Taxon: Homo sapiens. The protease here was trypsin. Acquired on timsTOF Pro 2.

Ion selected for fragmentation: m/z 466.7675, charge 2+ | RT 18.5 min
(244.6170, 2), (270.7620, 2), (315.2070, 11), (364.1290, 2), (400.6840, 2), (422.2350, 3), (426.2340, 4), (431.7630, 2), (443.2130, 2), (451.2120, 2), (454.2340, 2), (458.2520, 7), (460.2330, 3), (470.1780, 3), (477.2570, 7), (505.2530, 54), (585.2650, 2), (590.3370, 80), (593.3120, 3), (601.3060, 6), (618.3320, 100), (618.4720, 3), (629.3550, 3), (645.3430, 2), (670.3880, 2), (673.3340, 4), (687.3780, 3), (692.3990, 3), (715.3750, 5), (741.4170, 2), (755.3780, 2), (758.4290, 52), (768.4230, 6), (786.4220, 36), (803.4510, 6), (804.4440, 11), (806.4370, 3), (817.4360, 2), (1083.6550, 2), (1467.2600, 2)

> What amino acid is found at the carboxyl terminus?
Lysine, i.e. K.

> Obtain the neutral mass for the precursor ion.
Using (m/z − 1.00728) × 2, the mass is 931.520 Da.

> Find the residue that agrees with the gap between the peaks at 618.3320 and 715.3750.
The gap comes to 97.0430. The residue that fits is proline (P), residue mass 97.0528.

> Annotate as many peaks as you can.
y3 +PAK at 315.21, y6 +SNL at 629.36, b4 at 505.25, b5 +L at 618.33, b6 +P at 715.38, b7 +A at 786.42, b4-NH3^2 at 244.62, b5-NH3 at 601.31, b7-H2O at 768.42, a4 at 477.26, a5 at 590.34, a7 at 758.43, prec-NH3^2 at 458.25

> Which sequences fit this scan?
FRSNLPAK (almost certain, 99%)

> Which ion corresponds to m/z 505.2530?
Peak m/z 505.2530 -> b4: the first 4 residues (FRSN), charge 1+.

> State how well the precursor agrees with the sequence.
Referenced to the computed m/z of 466.7693, the error is -3.8 ppm.

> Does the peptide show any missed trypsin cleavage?
Uncut after R2; total 1.